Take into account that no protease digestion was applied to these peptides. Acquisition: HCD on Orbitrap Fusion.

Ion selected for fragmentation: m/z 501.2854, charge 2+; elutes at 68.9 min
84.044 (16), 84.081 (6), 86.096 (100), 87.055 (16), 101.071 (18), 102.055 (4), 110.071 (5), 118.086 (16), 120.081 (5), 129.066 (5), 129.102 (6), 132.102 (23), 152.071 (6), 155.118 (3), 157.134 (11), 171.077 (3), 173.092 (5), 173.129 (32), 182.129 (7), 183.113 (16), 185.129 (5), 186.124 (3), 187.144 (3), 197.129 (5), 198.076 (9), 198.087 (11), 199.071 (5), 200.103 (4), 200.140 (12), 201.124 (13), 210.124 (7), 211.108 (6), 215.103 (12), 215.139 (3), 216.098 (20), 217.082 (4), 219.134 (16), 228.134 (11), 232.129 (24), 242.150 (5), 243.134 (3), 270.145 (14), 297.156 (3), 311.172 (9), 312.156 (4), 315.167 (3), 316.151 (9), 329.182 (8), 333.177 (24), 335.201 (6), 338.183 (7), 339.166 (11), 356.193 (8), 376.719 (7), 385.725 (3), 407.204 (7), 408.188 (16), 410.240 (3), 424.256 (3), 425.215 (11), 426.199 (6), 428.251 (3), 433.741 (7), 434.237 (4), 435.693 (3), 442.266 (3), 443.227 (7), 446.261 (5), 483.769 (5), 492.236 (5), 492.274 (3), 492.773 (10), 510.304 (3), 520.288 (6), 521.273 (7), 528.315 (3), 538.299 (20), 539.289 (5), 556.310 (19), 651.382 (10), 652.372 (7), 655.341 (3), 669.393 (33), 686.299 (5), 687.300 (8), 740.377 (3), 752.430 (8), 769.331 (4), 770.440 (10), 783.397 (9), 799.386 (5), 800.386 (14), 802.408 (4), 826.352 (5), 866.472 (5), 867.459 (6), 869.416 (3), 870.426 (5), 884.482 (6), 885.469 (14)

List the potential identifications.
1. QVQSLITNV - firm

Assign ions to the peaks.
84.044 (immonium Q-17) | 86.096 (immonium L/I) | 87.055 (immonium N) | 101.071 (a1) | 118.086 (y1) | 173.129 (internal-SL-28) | 183.113 (internal-SL-18) | 187.144 (internal-IT-28) | 197.129 (internal-IT-18) | 198.087 (internal-QS-18) | 200.140 (a2) | 201.124 (internal-SL) | 210.124 (b2-18) | 211.108 (b2-17) | 215.103 (y2-17) | 215.139 (internal-IT) | 216.098 (internal-QS) | 228.134 (b2) | 232.129 (y2) | 311.172 (internal-QSL-18) | 315.167 (y3-18) | 316.151 (y3-17) | 329.182 (internal-QSL) | 333.177 (y3) | 338.183 (b3-18) | 339.166 (b3-17) | 356.193 (b3) | 425.215 (b4-18) | 426.199 (b4-17) | 428.251 (y4-18) | 442.266 (internal-QSLI) | 443.227 (b4) | 446.261 (y4) | 492.773 (p-17^2) | 528.315 (a5) | 538.299 (b5-18) | 539.289 (b5-17) | 556.310 (b5) | 651.382 (b6-18) | 652.372 (b6-17) | 669.393 (b6) | 752.430 (b7-18) | 770.440 (b7) | 866.472 (b8-18) | 867.459 (b8-17) | 884.482 (b8)

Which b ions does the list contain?
b2, b3, b4, b5, b6, b7 and b8.

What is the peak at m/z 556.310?
The peak at m/z 556.310 is b5: the first 5 residues (QVQSL), charge 1+.

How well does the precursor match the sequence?
Using the theoretical m/z of 501.2849, one obtains an error of +0.9 ppm.